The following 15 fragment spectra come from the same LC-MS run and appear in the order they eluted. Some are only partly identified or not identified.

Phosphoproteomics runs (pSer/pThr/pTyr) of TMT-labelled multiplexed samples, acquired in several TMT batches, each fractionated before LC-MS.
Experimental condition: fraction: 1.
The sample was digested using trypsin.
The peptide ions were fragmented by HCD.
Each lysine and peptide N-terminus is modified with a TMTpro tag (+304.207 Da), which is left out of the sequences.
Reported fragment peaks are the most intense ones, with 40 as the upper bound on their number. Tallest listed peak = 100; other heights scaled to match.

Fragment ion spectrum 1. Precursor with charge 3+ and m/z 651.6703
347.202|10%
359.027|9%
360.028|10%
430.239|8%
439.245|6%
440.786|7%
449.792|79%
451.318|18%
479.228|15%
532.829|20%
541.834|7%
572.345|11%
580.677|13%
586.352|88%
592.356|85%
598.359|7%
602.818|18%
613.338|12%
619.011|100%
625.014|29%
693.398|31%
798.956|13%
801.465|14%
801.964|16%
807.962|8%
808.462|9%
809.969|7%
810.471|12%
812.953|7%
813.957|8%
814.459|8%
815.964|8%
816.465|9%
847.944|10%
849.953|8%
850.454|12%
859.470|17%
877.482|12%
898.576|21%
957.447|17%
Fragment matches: 619.011 = p-H3PO4^3, 449.792 = y5^2, 693.398 = b3-H3PO4, 898.576 = y5, 532.829 = y7-H3PO4^2, 957.447 = b5-H3PO4, 479.228 = b5-H3PO4^2, 347.202 = b3-H3PO4^2
First choice: RYS(ph)PS(ph)PPPKR (prob. 0.50)

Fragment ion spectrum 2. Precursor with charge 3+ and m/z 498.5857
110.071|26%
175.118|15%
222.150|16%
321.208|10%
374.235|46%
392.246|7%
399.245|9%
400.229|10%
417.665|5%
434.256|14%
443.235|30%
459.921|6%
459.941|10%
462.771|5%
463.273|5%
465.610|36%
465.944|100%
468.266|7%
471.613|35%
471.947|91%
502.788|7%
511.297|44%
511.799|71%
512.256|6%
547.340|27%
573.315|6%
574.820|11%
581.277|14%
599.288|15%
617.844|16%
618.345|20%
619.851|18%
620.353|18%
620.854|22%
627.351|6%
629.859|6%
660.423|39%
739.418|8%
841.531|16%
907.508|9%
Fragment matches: 660.423 = b3, 443.235 = y4, 547.340 = b2, 110.071 = immonium H, 599.288 = y6-H3PO4, 175.118 = y1, 434.256 = b1, 399.245 = b4^2, 512.256 = y5-H3PO4, 417.665 = y7^2
First choice: ELLHSS(ph)PGNR (prob. 0.90) or ELLHS(ph)SPGNR (prob. 0.05)
The fragments leave the site open.
Matched intensity: 22%

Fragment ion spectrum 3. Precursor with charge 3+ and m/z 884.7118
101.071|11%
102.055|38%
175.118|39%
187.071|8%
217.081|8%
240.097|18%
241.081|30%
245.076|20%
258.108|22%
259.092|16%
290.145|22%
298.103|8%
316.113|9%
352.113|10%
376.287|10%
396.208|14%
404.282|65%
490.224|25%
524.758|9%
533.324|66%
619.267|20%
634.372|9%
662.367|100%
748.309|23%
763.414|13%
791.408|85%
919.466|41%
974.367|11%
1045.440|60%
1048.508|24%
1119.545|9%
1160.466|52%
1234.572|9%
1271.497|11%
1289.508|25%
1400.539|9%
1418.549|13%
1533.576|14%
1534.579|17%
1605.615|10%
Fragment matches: 662.367 = b3, 791.408 = b4, 533.324 = b2, 404.282 = b1, 1045.440 = y9, 1160.466 = y10, 919.466 = b5, 175.118 = y1, 102.055 = immonium E, 241.081 = internal EE-H2O, 1289.508 = y11, 490.224 = y4, 1048.508 = b6, 748.309 = y6, 290.145 = y2, 258.108 = internal EQ, 619.267 = y5, 245.076 = internal DE, 240.097 = internal EQ-H2O, 1534.579 = y13 M+1, 259.092 = internal EE, 1533.576 = y13, 763.414 = a4, 1418.549 = y12, 101.071 = immonium Q, 1271.497 = y11-H2O, 376.287 = a1, 1119.545 = b7, 1234.572 = b8, 1400.539 = y12-H2O, 634.372 = a3, 316.113 = internal EAD, 217.081 = internal DE-CO, 187.071 = internal AD, 298.103 = internal EAD-H2O
First choice: VEEEQEADEEDVS(-h2o)EEEAEDR (prob. 0.85) or VEEEQEADEEDVSE(-h2o)EEAEDR (prob. 0.05)
The fragments leave the site open.
Matched intensity: 95%

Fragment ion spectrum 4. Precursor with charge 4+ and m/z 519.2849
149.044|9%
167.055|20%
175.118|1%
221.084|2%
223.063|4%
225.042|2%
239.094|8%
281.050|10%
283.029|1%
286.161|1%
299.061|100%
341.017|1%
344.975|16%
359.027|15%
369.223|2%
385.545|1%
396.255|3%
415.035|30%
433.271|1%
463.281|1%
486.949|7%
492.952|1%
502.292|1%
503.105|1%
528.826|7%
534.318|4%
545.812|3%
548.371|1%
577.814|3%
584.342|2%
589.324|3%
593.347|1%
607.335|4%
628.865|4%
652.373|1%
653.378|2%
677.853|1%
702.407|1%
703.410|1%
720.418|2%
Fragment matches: 528.826 = y7-H3PO4^2, 607.335 = b3, 628.865 = y9-H3PO4^2, 589.324 = b3-H2O, 396.255 = y4^2, 577.814 = y7^2, 720.418 = b4, 677.853 = y9^2, 593.347 = y8-H3PO4^2, 433.271 = b1, 502.292 = b2-H2O, 385.545 = y7^3, 175.118 = y1, 702.407 = b4-H2O
First choice: QSSLAEPVS(ph)PSKR (prob. 0.80)

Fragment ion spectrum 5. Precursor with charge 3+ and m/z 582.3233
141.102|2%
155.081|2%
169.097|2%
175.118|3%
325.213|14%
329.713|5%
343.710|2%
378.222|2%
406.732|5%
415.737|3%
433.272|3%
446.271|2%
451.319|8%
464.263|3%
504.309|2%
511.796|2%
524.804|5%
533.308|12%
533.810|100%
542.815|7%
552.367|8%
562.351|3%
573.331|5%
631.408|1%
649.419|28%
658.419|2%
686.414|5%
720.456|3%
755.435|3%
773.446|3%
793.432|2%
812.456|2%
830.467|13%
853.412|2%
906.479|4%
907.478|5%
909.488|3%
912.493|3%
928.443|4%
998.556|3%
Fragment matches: 649.419 = y3, 325.213 = y3^2, 830.467 = b6-H3PO4, 552.367 = y2, 451.319 = y1, 686.414 = b4-H3PO4, 573.331 = b3-H3PO4, 928.443 = b6, 998.556 = b8-H3PO4, 773.446 = b5-H3PO4, 433.272 = b1, 720.456 = y4, 853.412 = b5-H2O, 504.309 = b2, 631.408 = y3-H2O
First choice: QAS(ph)ISGPAPTK (prob. 0.98)
Matched intensity: 36%

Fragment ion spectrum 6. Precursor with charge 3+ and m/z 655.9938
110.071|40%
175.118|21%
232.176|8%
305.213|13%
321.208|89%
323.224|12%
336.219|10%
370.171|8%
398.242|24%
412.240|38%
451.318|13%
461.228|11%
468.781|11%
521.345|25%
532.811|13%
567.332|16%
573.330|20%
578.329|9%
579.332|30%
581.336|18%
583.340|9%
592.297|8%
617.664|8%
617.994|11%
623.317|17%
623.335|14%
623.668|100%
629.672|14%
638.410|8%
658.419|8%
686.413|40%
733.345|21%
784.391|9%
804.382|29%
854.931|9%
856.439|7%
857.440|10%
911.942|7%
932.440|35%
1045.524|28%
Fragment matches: 686.413 = b4-H3PO4, 110.071 = immonium H, 412.240 = b5-H3PO4^2, 932.440 = y9, 804.382 = y8, 1045.524 = y10, 733.345 = y7, 175.118 = y1, 573.330 = b3-H3PO4, 623.335 = p-H3PO4^3, 532.811 = b7-H3PO4^2, 305.213 = tag ion, 468.781 = b6-H3PO4^2, 461.228 = b5^2, 784.391 = b4, 370.171 = y3-NH3
First choice: AS(ph)QLHLQASASTPDR (prob. 0.80)

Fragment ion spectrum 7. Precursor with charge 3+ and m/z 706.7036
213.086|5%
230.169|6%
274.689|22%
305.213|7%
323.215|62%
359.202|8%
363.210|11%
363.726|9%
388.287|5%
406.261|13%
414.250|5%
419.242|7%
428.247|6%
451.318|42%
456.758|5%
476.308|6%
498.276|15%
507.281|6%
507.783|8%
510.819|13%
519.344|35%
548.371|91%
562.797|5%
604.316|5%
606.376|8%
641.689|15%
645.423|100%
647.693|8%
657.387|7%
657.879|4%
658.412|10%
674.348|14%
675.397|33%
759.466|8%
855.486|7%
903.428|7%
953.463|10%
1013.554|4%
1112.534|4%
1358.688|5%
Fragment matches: 645.423 = y3, 548.371 = y2, 323.215 = y3^2, 451.318 = y1, 519.344 = b2, 675.397 = b4-H3PO4, 274.689 = y2^2, 406.261 = b1, 953.463 = b6-H2O, 759.466 = y4, 606.376 = b3, 305.213 = tag ion
First choice: TLSS(ph)PTGTETNPPK (prob. 0.95)
Matched intensity: 67%

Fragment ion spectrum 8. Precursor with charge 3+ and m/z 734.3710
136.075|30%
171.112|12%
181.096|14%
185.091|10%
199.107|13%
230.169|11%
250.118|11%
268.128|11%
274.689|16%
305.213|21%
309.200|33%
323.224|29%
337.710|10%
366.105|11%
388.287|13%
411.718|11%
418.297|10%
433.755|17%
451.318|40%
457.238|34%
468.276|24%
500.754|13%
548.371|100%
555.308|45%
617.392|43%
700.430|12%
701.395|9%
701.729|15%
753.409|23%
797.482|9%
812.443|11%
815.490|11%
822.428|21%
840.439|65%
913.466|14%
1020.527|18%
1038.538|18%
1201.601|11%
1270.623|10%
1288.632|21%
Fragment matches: 548.371 = y2, 840.439 = b5, 555.308 = b2, 617.392 = y3-H3PO4, 451.318 = y1, 457.238 = y5^2, 309.200 = y3-H3PO4^2, 136.075 = immonium Y, 468.276 = b1, 753.409 = b4, 1288.632 = b9, 822.428 = b5-H2O, 305.213 = tag ion, 1020.527 = b7-H2O, 1038.538 = b7, 274.689 = y2^2, 913.466 = y5, 181.096 = internal PT-H2O, 500.754 = y6^2, 199.107 = internal PT, 171.112 = internal PT-CO, 812.443 = a5, 815.490 = y5-H3PO4, 366.105 = internal PTS(ph), 1201.601 = b8, 185.091 = internal SP, 1270.623 = b9-H2O
First choice: YSPTSPTYSPTS(ph)PK (prob. 0.99)
Matched intensity: 80%

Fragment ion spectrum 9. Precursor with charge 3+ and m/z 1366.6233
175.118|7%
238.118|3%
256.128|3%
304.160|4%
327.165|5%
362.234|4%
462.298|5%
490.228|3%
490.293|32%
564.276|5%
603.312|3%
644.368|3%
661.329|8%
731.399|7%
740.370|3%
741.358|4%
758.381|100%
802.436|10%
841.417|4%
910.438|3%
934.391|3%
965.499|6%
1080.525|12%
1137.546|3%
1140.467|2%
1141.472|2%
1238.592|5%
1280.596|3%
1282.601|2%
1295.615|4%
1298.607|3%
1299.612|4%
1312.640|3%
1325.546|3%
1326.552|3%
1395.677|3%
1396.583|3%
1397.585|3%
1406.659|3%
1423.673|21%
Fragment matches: 758.381 = y6, 490.293 = b2, 1423.673 = b12, 1080.525 = b8, 802.436 = b6, 661.329 = y5, 731.399 = b5, 175.118 = y1, 965.499 = b7, 564.276 = y4, 462.298 = a2, 1238.592 = b10, 327.165 = internal PSAA, 362.234 = b1, 304.160 = y2, 841.417 = y7-H3PO4, 741.358 = y6-NH3, 1299.612 = y12-H3PO4 M+1, 1295.615 = b11, 1397.585 = y12 M+1, 238.118 = internal PSA-H2O, 1298.607 = y12-H3PO4, 644.368 = b4, 1326.552 = y11 M+1, 1396.583 = y12, 740.370 = y6-H2O, 490.228 = internal PSAAY, 1395.677 = a12, 603.312 = internal PSAAYL, 1137.546 = b9, 256.128 = internal PSA, 1325.546 = y11, 1406.659 = b12-NH3, 1141.472 = y9 M+1, 1140.467 = y9
First choice: GQPGSAYDGTGQPSAAYLSM(ox)SQGAVANANST(ph)PPPYER (prob. 0.90) or GQPGSAYDGTGQPSAAYLSM(ox)SQGAVANANS(ph)TPPPYER (prob. 0.10)
The fragments leave the site open.
Matched intensity: 95%

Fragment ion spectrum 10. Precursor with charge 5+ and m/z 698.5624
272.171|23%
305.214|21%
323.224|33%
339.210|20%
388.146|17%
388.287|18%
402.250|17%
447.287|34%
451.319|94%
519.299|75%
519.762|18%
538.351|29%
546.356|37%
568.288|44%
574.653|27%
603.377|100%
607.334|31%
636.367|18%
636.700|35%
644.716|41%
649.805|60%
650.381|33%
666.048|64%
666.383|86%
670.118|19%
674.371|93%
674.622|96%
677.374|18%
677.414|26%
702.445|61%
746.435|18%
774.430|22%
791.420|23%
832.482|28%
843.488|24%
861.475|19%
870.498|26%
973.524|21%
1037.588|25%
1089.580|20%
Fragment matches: 603.377 = b4, 451.319 = y1, 519.299 = y7-H3PO4^2, 702.445 = b5, 568.288 = y7^2, 546.356 = b3, 447.287 = b2, 870.498 = internal PPNKE, 677.414 = y3, 1037.588 = y7-H3PO4, 843.488 = y5-H3PO4, 305.214 = tag ion, 339.210 = y3^2, 1089.580 = b9, 746.435 = y4-H3PO4, 519.762 = y6^2, 388.146 = internal TGND
First choice: AAVGVTGNDITT(ph)PPNKEPPPS(ph)PEK (prob. 0.70) or AAVGVTGNDIT(ph)TPPNKEPPPS(ph)PEK (prob. 0.15)
The fragments leave the site open.

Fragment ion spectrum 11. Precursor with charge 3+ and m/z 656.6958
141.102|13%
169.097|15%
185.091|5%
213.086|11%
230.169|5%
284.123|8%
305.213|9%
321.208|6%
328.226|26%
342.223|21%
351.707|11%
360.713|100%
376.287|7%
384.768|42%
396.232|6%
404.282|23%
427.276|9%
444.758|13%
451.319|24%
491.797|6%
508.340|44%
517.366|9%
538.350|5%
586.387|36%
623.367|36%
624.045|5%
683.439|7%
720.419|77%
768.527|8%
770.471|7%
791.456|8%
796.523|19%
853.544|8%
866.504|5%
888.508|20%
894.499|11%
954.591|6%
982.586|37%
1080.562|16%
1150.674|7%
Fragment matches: 360.713 = y4^2, 720.419 = y4, 508.340 = y2, 982.586 = b7-H3PO4, 623.367 = y3, 586.387 = b3-H3PO4, 451.319 = y1, 404.282 = b1, 888.508 = y6, 796.523 = b5-H3PO4, 1080.562 = b7, 169.097 = internal PA, 141.102 = internal PA-CO, 444.758 = y6^2, 894.499 = b5, 213.086 = internal PD, 351.707 = y4-H2O^2, 305.213 = tag ion, 517.366 = b2, 284.123 = internal GEP, 853.544 = b6-H3PO4, 791.456 = y5, 683.439 = b4-H3PO4, 376.287 = a1, 1150.674 = b9-H3PO4, 396.232 = y5^2, 185.091 = internal PD-CO, 866.504 = a5
First choice: VLS(ph)PIGEPAPDGK (prob. 0.99)
Matched intensity: 80%

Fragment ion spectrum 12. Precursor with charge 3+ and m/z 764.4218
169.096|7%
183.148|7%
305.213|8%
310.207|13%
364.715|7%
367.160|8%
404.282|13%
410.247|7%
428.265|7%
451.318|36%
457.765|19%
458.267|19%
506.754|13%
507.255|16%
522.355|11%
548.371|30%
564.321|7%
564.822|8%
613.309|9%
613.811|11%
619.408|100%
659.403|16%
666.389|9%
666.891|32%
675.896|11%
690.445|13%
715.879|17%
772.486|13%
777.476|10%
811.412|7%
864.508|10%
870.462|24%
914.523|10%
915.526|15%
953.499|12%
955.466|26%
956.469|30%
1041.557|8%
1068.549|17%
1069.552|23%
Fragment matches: 619.408 = y3, 451.318 = y1, 870.462 = b5, 659.403 = b4-H3PO4, 690.445 = y4, 310.207 = y3^2, 772.486 = b5-H3PO4, 953.499 = b6-H2O, 522.355 = y2, 864.508 = y6, 777.476 = y5, 305.213 = tag ion
First choice: ATS(ph)LLTQSGLASSAPAK (prob. 0.70) or AT(ph)SLLTQSGLASSAPAK (prob. 0.25)
The fragments leave the site open.

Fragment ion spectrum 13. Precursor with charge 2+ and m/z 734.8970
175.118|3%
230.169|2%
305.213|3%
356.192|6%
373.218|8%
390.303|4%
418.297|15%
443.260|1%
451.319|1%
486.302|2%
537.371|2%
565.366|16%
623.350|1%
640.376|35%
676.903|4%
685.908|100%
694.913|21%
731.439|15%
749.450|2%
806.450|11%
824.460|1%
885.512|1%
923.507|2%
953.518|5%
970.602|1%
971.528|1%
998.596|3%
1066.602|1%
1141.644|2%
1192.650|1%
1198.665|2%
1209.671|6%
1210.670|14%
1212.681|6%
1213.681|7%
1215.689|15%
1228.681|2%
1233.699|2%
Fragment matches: 685.908 = p-H3PO4^2, 640.376 = y6, 565.366 = b2, 418.297 = b1, 731.439 = b4-H3PO4, 806.450 = y8-H3PO4, 373.218 = y3, 356.192 = y3-NH3, 953.518 = y9-H3PO4, 390.303 = a1, 998.596 = b7-H3PO4, 305.213 = tag ion, 175.118 = y1, 537.371 = a2, 486.302 = y4, 623.350 = y6-NH3, 885.512 = b6-H3PO4
First choice: LFPS(ph)PGLPTR (prob. 0.99)
Matched intensity: 71%

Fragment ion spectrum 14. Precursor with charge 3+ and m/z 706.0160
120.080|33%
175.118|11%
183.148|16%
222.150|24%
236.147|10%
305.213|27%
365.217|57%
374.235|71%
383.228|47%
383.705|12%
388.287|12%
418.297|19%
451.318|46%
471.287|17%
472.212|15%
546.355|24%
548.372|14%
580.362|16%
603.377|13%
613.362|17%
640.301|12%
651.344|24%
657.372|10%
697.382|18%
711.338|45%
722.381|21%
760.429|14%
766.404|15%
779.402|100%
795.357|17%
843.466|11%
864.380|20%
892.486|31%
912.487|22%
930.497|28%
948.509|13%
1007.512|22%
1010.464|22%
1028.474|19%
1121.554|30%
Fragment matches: 779.402 = y7, 120.080 = immonium F, 892.486 = y8, 1121.554 = y10, 305.213 = tag ion, 651.344 = y5, 1007.512 = y9, 722.381 = y6, 864.380 = b5-H2O, 697.382 = b4-H3PO4, 471.287 = b2-H3PO4, 795.357 = b4, 472.212 = b1, 175.118 = y1
First choice: S(ph)PPESLNDLGAFESLR (prob. 0.99)
Matched intensity: 39%

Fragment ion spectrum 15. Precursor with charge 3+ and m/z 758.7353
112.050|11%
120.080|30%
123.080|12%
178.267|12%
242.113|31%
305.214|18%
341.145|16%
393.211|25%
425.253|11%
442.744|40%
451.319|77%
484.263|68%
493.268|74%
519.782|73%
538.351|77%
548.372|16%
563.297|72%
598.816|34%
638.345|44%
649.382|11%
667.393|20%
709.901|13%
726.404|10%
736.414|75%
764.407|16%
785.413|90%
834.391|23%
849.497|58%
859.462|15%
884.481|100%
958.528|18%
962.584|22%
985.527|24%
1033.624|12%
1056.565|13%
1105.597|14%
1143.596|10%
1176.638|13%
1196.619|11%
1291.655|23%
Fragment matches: 884.481 = b5, 785.413 = b4, 538.351 = y2, 451.319 = y1, 736.414 = y4-H3PO4, 849.497 = y5-H3PO4, 638.345 = b3, 120.080 = immonium F, 985.527 = b6, 834.391 = y4, 962.584 = y6-H3PO4, 667.393 = y3, 305.214 = tag ion, 1056.565 = b7, 1033.624 = y7-H3PO4, 1196.619 = b9-H2O, 649.382 = y3-H2O, 425.253 = y5-H3PO4^2, 1143.596 = b8
First choice: GFEFVTASALIS(ph)ESK (prob. 0.99)
Matched intensity: 54%